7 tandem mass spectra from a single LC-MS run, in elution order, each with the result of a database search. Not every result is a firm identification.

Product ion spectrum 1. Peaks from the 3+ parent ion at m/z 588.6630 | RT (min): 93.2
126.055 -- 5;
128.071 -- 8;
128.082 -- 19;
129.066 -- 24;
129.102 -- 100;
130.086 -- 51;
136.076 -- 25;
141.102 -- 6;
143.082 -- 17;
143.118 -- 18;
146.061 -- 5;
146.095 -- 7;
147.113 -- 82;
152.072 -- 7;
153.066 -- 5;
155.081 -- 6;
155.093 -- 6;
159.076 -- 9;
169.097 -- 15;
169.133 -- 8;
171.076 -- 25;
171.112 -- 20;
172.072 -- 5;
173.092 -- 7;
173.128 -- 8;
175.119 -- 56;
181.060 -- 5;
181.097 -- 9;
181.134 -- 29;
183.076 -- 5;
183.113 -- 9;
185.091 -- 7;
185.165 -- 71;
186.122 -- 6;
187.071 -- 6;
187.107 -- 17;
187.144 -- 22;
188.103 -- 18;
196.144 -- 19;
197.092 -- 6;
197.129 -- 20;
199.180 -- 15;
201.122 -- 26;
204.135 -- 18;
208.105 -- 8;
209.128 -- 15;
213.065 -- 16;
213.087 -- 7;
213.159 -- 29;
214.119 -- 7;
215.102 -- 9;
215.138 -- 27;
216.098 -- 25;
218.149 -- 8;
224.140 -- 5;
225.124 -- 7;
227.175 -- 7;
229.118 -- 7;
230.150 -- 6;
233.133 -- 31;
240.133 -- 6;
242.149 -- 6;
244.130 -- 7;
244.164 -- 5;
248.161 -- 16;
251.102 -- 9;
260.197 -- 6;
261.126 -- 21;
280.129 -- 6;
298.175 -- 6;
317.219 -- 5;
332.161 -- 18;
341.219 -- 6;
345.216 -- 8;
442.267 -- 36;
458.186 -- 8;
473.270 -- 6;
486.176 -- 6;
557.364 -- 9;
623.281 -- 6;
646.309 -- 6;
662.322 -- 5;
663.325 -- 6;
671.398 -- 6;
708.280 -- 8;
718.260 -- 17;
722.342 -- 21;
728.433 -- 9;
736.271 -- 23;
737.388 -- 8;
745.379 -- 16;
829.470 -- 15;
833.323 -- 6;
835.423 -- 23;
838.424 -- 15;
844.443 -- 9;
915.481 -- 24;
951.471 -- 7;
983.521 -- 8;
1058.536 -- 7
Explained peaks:
129.102: y1-H2O
130.086: y1-NH3
147.113: y1
187.107: a2
197.092: b2-H2O
215.102: b2
260.197: y2
557.364: y5
671.398: y6
722.342: b6
728.433: y7
829.470: y8
835.423: b7
Best hit: VDQIHEIVTGNPTVIK selected as M+1
Estimated probability: 0.99
Not ruled out: -
Formula: C78H131N21O25
Monoisotopic mass: 1761.9625 Da
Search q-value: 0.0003
Organism: Taeniopygia guttata

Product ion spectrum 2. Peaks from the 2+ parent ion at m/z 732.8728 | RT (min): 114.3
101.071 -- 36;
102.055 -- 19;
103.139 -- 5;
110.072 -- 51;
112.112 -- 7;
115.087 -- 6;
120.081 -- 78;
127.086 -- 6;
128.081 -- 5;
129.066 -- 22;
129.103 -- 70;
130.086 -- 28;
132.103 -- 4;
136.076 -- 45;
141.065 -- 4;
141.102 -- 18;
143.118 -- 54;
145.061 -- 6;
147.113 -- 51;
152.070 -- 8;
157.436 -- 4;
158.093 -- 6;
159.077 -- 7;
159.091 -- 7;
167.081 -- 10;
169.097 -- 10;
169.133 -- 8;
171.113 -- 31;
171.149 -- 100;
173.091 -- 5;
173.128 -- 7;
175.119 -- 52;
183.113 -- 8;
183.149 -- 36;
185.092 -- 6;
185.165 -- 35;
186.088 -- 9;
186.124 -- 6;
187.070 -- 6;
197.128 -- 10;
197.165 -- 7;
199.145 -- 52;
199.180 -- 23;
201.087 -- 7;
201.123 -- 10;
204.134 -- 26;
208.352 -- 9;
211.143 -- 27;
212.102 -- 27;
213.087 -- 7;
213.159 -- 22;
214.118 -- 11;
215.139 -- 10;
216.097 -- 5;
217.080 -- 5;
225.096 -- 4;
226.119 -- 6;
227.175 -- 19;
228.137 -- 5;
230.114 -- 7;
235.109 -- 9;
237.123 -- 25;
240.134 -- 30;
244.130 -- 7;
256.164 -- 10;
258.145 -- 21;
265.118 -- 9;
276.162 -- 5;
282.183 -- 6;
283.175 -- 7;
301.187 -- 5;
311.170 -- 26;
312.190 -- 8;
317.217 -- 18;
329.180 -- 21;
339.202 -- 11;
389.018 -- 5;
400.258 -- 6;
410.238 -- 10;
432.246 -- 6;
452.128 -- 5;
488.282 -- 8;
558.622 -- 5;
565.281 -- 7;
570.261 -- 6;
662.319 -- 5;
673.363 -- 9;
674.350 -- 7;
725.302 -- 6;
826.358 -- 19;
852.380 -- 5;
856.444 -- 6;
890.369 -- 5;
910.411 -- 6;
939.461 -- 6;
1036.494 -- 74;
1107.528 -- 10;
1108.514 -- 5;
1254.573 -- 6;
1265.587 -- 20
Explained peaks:
129.103: y1-H2O
130.086: y1-NH3
147.113: y1
159.091: imm W
171.149: a2
199.145: b2
212.102: internal-GTA-H2O
230.114: internal-GTA
240.134: internal-VGT-H2O
256.164: b3
258.145: internal-VGT
282.183: internal-API
312.190: internal-PIT
329.180: internal-VGTA
339.202: b4-H2O
410.238: b5-H2O
565.281: y4
725.302: y5
826.358: y6
1036.494: y8
1107.528: y9
1265.587: y11
Best hit: VVGTAPITC(+57.02)TWMK selected as M+1
Estimated probability: 0.99
Not ruled out: -
Formula: C65H106N16O18S2
Monoisotopic mass: 1462.7312 Da
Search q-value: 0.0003
Organism: Taeniopygia guttata

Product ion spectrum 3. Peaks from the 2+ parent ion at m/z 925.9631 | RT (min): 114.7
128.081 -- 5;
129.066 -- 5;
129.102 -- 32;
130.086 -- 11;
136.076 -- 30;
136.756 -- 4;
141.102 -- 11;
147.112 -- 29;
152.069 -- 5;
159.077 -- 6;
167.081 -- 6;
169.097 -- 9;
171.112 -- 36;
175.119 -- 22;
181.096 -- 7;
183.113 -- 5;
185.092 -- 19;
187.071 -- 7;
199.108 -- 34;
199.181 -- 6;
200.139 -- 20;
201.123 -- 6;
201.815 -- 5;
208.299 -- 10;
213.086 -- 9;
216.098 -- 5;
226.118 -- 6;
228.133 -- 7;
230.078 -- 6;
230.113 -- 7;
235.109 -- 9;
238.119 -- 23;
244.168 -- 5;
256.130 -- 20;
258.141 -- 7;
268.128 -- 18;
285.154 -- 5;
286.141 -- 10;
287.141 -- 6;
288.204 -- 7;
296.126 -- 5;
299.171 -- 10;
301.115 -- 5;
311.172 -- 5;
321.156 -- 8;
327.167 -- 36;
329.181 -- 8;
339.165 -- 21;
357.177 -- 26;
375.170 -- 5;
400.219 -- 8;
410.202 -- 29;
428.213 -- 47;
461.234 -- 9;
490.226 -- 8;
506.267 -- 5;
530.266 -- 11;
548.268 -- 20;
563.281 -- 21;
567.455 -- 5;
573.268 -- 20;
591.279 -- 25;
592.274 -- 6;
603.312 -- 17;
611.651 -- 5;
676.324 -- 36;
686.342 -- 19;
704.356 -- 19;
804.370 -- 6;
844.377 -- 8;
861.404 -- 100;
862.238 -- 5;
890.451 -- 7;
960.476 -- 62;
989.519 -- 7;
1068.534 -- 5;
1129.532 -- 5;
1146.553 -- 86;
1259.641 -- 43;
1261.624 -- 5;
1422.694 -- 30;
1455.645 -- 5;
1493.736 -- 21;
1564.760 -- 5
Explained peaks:
129.066: internal-GA
129.102: y1-H2O
130.086: y1-NH3
136.076: imm Y
147.112: y1
159.077: internal-SA
167.081: internal-PS-H2O
171.112: a2
181.096: b2-H2O
185.092: internal-PS
199.108: b2
216.098: internal-GAS
230.113: internal-SAA
235.109: internal-AY
238.119: internal-PSA-H2O
256.130: internal-PSA
258.141: a3
268.128: b3-H2O
285.154: internal-VGQ
286.141: b3
327.167: internal-PSAA
329.181: y3-H2O
339.165: b4-H2O
357.177: b4
400.219: a5
410.202: b5-H2O
428.213: b5
461.234: y4
490.226: internal-PSAAY
530.266: y5-H2O
548.268: y5
563.281: a6
573.268: b6-H2O
591.279: b6
603.312: internal-PSAAYL
676.324: y7
686.342: b7-H2O
704.356: b7
804.370: y8
844.377: y9-NH3
861.404: y9
890.451: b8
960.476: y10
989.519: b9
1129.532: y11-NH3
1146.553: y11
1259.641: y12
1422.694: y13
1493.736: y14
1564.760: y15
Best hit: TPSAAYLWVGQGASNAEK selected as M+1
Estimated probability: 0.99
Not ruled out: -
Formula: C82H124N22O27
Monoisotopic mass: 1848.9006 Da
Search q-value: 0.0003
Organism: Taeniopygia guttata

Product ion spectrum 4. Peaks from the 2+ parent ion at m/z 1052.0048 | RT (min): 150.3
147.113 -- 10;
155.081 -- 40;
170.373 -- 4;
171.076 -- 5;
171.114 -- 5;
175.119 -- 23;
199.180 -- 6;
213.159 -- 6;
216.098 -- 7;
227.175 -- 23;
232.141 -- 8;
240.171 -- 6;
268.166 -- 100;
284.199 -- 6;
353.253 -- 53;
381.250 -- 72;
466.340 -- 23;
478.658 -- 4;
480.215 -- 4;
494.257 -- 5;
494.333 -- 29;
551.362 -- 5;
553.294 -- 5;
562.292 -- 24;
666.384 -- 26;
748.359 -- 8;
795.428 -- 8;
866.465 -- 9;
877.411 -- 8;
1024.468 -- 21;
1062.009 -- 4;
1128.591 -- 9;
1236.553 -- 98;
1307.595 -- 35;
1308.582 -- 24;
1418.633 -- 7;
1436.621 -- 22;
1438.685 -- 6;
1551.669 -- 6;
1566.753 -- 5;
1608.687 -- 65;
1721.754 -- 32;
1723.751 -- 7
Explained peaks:
155.081: b2
171.114: internal-GL
175.119: y1
199.180: internal-LL-CO
227.175: internal-LL
232.141: y2
240.171: a3
268.166: b3
284.199: internal-GLL
353.253: a4
381.250: b4
466.340: a5
494.333: b5
551.362: b6
562.292: y5
666.384: b7
748.359: y7
795.428: b8
866.465: b9
877.411: y8
1024.468: y9
1236.553: y11
1307.595: y12
1418.633: y13-H2O
1436.621: y13
1551.669: y14
1608.687: y15
1721.754: y16
Best hit: PGLLLGDEAPDFEADTTQGR selected as M+1
Estimated probability: 0.99
Not ruled out: -
Formula: C90H140N24O34
Monoisotopic mass: 2100.9964 Da
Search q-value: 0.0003

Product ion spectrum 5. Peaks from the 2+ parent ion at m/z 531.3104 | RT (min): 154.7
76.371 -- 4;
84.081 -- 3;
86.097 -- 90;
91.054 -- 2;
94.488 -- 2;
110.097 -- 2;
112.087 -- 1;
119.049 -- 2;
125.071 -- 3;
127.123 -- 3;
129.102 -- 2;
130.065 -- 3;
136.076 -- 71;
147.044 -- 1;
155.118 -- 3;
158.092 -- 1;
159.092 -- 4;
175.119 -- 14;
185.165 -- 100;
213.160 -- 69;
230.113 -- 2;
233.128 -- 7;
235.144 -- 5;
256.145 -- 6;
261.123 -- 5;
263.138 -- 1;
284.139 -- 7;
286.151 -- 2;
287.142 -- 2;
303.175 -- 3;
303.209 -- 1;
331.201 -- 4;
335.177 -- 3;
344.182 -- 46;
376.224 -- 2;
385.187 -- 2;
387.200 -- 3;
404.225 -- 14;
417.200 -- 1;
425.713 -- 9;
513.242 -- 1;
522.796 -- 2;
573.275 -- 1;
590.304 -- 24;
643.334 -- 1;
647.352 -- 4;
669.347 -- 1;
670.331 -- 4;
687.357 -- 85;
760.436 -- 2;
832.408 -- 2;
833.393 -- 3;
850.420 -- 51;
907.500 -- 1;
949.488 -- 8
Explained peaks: no ion series assigned
Best hit: unassigned

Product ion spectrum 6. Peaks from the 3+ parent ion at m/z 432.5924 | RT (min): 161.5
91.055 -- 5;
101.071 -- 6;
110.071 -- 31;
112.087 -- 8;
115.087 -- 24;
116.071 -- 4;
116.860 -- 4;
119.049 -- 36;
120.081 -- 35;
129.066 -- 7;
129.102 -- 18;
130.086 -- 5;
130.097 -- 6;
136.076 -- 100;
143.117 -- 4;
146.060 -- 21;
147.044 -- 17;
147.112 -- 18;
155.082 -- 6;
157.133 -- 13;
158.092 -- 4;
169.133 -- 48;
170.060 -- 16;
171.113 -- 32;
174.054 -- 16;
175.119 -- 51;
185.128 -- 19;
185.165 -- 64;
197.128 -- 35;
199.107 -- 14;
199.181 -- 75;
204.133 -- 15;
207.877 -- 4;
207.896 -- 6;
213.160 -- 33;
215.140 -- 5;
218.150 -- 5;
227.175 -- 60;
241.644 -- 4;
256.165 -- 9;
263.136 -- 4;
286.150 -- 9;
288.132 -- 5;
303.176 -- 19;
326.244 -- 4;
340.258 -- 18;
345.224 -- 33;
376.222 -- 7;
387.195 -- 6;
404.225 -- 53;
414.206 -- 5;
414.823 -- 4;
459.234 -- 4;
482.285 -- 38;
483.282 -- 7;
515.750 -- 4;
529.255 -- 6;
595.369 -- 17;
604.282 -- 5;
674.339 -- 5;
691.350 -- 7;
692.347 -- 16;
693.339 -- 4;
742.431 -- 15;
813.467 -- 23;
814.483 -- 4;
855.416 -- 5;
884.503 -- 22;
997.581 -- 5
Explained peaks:
110.071: imm H
112.087: imm R-NH3
120.081: imm F
158.092: y1-NH3
171.113: a2
175.119: y1
199.107: b2
241.644: y4²⁺
256.165: internal-LAA
345.224: y3
482.285: y4
595.369: y5
742.431: y6
813.467: y7
884.503: y8
997.581: y9
Best hit: TPVLAAFLHGIR selected as M+1
Estimated probability: 0.99
Not ruled out: -
Formula: C61H99N17O14
Monoisotopic mass: 1293.7557 Da
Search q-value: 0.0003
Organism: Taeniopygia guttata

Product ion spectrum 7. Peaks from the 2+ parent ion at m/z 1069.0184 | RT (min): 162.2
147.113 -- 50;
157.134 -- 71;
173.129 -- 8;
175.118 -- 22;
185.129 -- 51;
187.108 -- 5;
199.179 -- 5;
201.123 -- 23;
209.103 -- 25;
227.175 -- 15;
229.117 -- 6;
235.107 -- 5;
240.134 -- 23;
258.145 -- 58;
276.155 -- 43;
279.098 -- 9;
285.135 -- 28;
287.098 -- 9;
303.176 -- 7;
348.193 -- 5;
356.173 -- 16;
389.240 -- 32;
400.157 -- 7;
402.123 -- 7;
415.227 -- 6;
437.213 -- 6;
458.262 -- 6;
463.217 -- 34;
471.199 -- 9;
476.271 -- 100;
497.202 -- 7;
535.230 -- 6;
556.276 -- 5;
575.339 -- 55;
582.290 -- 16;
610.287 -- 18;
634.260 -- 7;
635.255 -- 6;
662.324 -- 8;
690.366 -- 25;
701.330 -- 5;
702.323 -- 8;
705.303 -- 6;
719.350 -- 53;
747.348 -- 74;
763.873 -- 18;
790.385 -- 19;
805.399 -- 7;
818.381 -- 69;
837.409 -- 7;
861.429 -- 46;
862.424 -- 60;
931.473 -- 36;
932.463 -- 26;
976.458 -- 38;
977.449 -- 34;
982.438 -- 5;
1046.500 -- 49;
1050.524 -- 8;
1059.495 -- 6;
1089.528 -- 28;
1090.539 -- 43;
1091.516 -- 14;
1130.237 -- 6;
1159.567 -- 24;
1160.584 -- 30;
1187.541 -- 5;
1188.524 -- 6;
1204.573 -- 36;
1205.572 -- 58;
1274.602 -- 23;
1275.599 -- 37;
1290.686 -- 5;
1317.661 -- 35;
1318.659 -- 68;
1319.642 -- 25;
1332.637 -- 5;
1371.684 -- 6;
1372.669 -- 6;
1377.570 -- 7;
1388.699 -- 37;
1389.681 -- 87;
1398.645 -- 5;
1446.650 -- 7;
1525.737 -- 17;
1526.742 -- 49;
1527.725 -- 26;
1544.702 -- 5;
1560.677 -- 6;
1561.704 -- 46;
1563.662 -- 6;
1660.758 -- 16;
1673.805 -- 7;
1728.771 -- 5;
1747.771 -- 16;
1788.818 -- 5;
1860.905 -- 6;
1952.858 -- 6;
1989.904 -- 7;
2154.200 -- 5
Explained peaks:
147.113: y1
157.134: a2
173.129: internal-SL-CO
185.129: b2
187.108: internal-VS
201.123: internal-SL
209.103: internal-HA
229.117: internal-LD
258.145: y2-H2O
276.155: y2
279.098: internal-YD
285.135: internal-FH
348.193: b3
356.173: internal-FHA
389.240: y3
437.213: internal-HALD
458.262: y4-H2O
463.217: b4
471.199: internal-DFHA
476.271: y4
575.339: y5
582.290: a5
610.287: b5
690.366: y6
719.350: a6
747.348: b6
763.873: y14²⁺
790.385: a7
805.399: y7
818.381: b7
837.409: y15²⁺
862.424: y8
931.473: b8
976.458: y17²⁺
977.449: y9
1046.500: b9
1059.495: precursor-H2O²⁺
1090.539: y10
1159.567: b10
1187.541: y11-H2O
1188.524: y11-NH3
1205.572: y11
1274.602: b11
1275.599: b11 M+1
1318.659: y12
1371.684: y13-H2O
1372.669: y13-NH3
1389.681: y13
1446.650: b13
1526.742: y14
1561.704: b14
1660.758: b15
1673.805: y15
1747.771: b16
1788.818: y16
1989.904: b18
Best hit: AIYDFHALDIDGN(+0.98)DVSLEK selected as M+1
Estimated probability: 0.90
Not ruled out: -
Formula: C95H142N22O34
Monoisotopic mass: 2135.0059 Da

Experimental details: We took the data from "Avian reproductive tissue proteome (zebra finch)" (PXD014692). Sample origin: Taeniopygia guttata. Sample conditions: run type: fraction series; extract: RIPA buffer protein extract, SDS-PAGE in-gel tryptic digest. Proteins were proteolysed with trypsin. Precursors were fragmented using HCD; instrument: Q Exactive.